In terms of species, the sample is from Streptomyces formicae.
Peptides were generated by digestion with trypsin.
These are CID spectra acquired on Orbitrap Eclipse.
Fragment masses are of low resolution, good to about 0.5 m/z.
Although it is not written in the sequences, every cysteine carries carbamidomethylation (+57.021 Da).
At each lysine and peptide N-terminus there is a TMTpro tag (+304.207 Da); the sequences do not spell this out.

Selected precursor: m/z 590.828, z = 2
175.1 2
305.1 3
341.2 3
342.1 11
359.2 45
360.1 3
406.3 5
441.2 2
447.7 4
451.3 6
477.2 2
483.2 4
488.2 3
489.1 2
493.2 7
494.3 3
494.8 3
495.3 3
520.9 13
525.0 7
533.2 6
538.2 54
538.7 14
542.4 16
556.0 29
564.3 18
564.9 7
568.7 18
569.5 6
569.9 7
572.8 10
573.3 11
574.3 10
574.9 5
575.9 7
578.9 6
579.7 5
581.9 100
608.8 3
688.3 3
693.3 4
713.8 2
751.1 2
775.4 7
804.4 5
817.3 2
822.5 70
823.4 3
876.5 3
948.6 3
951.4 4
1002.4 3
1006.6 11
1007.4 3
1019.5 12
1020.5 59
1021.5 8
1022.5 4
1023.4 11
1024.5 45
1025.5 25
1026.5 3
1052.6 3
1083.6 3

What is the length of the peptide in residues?
It has 8 residues.

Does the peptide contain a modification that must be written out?
No modification to report.

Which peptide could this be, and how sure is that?
TSVTEPSR
Certainty: 99%

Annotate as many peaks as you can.
y1 = 175.1 | y3-18 = 341.2 | y3-17 = 342.1 | y3 = 359.2 | y3 13C = 360.1 | b1 = 406.3 | y4 = 488.2 | b2 = 493.2 | b2 13C = 494.3 | a3 = 564.3 | precursor-18(2+) = 581.9 | y6 = 688.3 | b4 = 693.3 | y7 = 775.4 | b5-18 = 804.4 | b5 = 822.5 | b5 13C = 823.4 | b7 = 1006.6

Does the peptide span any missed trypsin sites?
None were missed.

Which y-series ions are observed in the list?
y1, y3, y4, y6 and y7.